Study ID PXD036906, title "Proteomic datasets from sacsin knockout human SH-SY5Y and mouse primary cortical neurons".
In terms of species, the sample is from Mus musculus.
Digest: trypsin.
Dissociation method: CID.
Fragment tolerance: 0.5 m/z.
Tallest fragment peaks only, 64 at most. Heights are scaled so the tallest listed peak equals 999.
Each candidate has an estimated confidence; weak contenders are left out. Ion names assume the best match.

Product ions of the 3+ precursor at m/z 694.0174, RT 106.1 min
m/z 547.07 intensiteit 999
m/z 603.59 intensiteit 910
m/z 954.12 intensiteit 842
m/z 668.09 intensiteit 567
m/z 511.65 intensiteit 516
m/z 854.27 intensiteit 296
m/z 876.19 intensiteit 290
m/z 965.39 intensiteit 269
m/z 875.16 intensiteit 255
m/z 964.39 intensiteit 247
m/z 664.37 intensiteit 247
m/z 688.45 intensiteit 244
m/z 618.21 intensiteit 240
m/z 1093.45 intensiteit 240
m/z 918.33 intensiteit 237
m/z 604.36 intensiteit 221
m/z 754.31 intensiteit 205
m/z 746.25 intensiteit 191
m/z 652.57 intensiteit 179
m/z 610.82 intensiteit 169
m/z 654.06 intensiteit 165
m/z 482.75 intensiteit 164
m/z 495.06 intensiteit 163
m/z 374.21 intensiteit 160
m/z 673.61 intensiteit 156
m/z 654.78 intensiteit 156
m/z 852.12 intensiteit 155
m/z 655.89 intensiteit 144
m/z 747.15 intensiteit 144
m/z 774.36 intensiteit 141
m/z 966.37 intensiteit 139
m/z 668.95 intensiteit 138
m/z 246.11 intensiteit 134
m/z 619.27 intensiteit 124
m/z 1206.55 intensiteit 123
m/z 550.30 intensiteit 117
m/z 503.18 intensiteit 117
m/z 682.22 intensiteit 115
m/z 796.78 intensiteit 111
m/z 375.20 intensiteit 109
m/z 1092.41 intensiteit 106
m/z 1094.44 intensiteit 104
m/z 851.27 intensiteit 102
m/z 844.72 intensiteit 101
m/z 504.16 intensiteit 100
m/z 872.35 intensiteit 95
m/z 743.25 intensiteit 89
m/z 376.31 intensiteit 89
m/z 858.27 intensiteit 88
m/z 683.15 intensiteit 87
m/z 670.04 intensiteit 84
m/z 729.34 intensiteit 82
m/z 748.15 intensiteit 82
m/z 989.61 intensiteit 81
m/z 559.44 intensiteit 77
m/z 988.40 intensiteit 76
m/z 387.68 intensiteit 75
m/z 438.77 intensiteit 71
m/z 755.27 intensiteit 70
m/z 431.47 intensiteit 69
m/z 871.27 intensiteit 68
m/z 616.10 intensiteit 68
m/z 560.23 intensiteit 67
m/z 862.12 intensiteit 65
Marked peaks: 246.11 = y2, 374.21 = y3, 503.18 = y4, 618.21 = y5, 746.25 = y6, 875.16 = y7, 988.40 = y8, 851.27 = b5, 964.39 = b6, 511.65 = b7^2, 1092.41 = b8, 547.07 = b8^2, 603.59 = b9^2, 668.09 = b10^2, 918.33 = b14^2, 858.27 = y7-17, 619.27 = y5+i
Candidates, best first:
- [TMT6plex]-YSEELIGALEQDEQAR, strong
Chemical formula: C86[13C]4H143N22[15N]O33; Calculated mass: 2079.0323 Da; Explained intensity: 42%; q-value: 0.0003; Organism: Mus musculus; Observed mass: 2079.030 Da; Residues whose order the peaks leave open: Y1-L5, A15-R16